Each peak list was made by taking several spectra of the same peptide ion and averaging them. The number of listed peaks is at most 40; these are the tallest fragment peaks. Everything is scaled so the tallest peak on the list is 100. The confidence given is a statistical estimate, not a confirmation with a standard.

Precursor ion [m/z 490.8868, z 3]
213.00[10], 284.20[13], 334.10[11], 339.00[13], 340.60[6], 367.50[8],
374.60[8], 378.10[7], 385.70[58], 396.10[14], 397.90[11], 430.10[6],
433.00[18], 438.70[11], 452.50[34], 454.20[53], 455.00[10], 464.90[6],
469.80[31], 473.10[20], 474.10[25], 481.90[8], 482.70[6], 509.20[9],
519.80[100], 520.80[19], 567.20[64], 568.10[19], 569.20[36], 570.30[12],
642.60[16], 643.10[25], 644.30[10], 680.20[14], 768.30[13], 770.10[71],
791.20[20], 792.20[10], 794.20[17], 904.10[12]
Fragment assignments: 454.20 -> y3; 567.20 -> y4; 284.20 -> y4(2+); 680.20 -> y5; 340.60 -> y5(2+); 794.20 -> y7; 397.90 -> y7(2+); 519.80 -> y9(2+); 569.20 -> y10(2+); 643.10 -> y11(2+); 334.10 -> b3; 433.00 -> b4; 339.00 -> b6(2+); 367.50 -> b7(2+); 791.20 -> b8; 396.10 -> b8(2+); 904.10 -> b9; 452.50 -> b9(2+); 509.20 -> b10(2+); 568.10 -> y4 13C; 792.20 -> b8 13C
Leading candidate: DAM[Oxidation]VPM[Oxidation]GGLLC[Carbamidomethyl]M[Oxidation]K
Confidence: high, 99%
Next best: none
Modifications: oxidation on M3, oxidation on M6, carbamidomethylation on C11 and oxidation on M12; Formula: C59H103N15O20S4; Backbone bonds with an ion: 8 of 12; Organism: Escherichia coli; Residues the ladder does not order: D1-A2, P5-M6, C11-K13

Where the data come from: organism=Escherichia coli. Acquired with CID fragmentation. Fragment m/z values are accurate only to about 0.5.